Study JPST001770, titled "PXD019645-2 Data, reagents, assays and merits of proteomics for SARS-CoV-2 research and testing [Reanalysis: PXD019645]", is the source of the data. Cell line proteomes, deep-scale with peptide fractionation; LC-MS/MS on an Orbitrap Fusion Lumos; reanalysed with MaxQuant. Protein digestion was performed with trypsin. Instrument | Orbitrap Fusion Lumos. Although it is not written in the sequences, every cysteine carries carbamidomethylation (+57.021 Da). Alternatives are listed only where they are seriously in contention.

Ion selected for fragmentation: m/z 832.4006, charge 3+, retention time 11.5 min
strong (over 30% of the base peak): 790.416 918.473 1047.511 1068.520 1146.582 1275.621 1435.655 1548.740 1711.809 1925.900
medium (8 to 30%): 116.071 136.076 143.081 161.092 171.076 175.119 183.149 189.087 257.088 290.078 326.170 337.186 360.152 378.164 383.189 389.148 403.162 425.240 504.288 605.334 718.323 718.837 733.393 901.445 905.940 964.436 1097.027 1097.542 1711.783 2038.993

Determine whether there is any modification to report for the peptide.
Nope.

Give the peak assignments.
- y1, 175.119
- y4, 504.288
- y5, 605.334
- y6, 733.393
- y7, 790.416
- y8, 918.473
- y9, 1047.511
- y10, 1146.582
- y11, 1275.621
- y12, 1435.655
- y12(2+), 718.323
- y13, 1548.740
- y14, 1711.809
- y15(2+), 905.940
- y16, 1925.900
- y17, 2038.993
- y18(2+), 1068.520
- y19(2+), 1097.027
- b2, 189.087
- b4, 360.152
- y8-NH3, 901.445
- b2-H2O, 171.076
- a2, 161.092
- internal-CE, 290.078
- internal-PID, 326.170
- internal-DVY, 378.164
- internal-GPID, 383.189
- internal-CEV, 389.148
- internal-LCE, 403.162
- internal-PIDV, 425.240
- Y immonium, 136.076

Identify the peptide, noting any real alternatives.
* STNGPIDVYLCEVEQGQTSNKR, probability 0.99